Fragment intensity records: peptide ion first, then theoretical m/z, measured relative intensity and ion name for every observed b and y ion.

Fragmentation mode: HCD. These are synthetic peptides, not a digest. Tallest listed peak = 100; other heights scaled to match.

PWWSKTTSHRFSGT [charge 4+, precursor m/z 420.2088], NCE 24
- 120.066: 48.8 y1
- 177.087: 5.2 y2
- 264.119: 0.7 y3
- 284.139: 26.6 b2
- 331.830: 1.3 y9 3+
- 343.176: 2.6 b5 2+
- 352.677: 5.1 y6 2+
- 371.182: 6.2 b9 3+
- 374.528: 1.8 y10 3+
- 393.700: 2.9 b6 2+
- 396.193: 5.5 y7 2+
- 403.539: 1.5 y11 3+
- 423.216: 14.1 b10 3+
- 444.224: 2.8 b7 2+
- 446.717: 5.7 y8 2+
- 465.565: 10.0 y12 3+
- 470.219: 7.3 b3
- 472.239: 6.7 b11 3+
- 487.740: 1.4 b8 2+
- 497.241: 28.5 y9 2+
- 501.249: 24.8 b12 3+
- 520.257: 100.0 b13 3+
- 527.592: 33.6 y13 3+
- 556.270: 2.1 b9 2+
- 557.251: 4.8 b4
- 561.289: 3.5 y10 2+
- 567.289: 10.6 y5
- 604.805: 12.4 y11 2+
- 634.320: 0.9 b10 2+
- 685.346: 2.3 b5
- 697.844: 6.8 y12 2+
- 704.347: 2.6 y6
- 791.379: 2.9 y7
- 993.475: 0.8 y9

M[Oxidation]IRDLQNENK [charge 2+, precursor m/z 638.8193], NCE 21
- 147.113: 28.9 y1
- 261.156: 100.0 y2
- 390.198: 15.2 y3
- 444.224: 9.4 b7 2+
- 504.241: 17.4 y4
- 508.745: 18.8 b8 2+
- 532.255: 39.8 b4
- 565.767: 15.0 b9 2+
- 645.339: 10.3 b5
- 745.384: 29.8 y6
- 773.397: 35.0 b6
- 860.411: 10.2 y7
- 887.440: 18.8 b7
- 1016.483: 72.2 b8
- 1130.526: 29.2 b9